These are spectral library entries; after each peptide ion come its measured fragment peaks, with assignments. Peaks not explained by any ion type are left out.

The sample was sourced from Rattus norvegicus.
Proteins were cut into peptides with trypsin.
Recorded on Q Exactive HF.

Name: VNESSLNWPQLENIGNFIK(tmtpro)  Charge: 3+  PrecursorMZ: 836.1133
120.081;21(imm. F) 159.092;9(imm. W) 200.139;7(int LN-CO) 214.119;13(b2) 226.119;28(int PQ)
228.134;7(int LN) 244.093;14(int NE) 305.214;7(cleaved tag) 339.203;14(int PQL) 343.161;8(b3)
357.177;8(int LEN) 451.320;100(y1) 468.246;18(int PQLE) 564.404;65(y2) 582.289;19(int PQLEN)
695.372;16(int PQLENI) 711.473;27(y3) 744.352;7(b7) 788.955;6(y11++) 825.515;16(y4)
865.510;11(y5-NH3) 882.537;65(y5) 913.404;10(b8-NH3) 930.431;16(b8) 995.621;9(y6)
1109.666;8(y7) 1238.710;6(y8) 1559.878;7(y11-NH3)
Match probability: 99%